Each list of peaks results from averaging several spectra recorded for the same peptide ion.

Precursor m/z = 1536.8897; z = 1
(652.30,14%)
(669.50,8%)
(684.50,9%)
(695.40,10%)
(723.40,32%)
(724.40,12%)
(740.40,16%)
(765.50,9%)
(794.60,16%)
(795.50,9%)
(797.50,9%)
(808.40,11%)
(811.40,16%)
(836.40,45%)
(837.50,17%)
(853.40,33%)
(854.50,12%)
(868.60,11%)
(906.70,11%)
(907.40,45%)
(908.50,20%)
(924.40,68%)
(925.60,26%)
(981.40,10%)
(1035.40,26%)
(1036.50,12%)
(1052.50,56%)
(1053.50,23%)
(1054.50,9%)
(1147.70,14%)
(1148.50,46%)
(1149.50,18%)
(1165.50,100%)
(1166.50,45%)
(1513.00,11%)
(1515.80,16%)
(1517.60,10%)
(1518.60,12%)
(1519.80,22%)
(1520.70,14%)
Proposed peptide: ANIIAWALAQIPQK (confidence 0.99)
Modifications: none
Molecular formula: C72H117N19O18
Calculated monoisotopic mass: 1535.8824 Da
Cleavages seen: 6 of 13
Source protein: UDP-glucuronosyltransferase 2B15 (Ugt2b15, P36511)
Protein's organism: Rattus norvegicus
Peak identities: 1165.50 b11; 924.40 b9; 1052.50 b10; 1148.50 b11-17; 1166.50 b11 isotope; 907.40 b9-17; 836.40 b8-17; 853.40 b8; 723.40 b7-17; 925.60 b9 isotope; 1053.50 b10 isotope; 1519.80 parent-17; 908.50 b9-17 isotope; 1149.50 b11-17 isotope; 837.50 b8-17 isotope; 740.40 b7; 1147.70 b11-18; 854.50 b8 isotope; 724.40 b7-17 isotope; 868.60 y8; 797.50 y7

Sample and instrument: Species: Rattus norvegicus. Fragmentation method: CID. Low-resolution MS/MS; allow 0.5 m/z on fragment masses.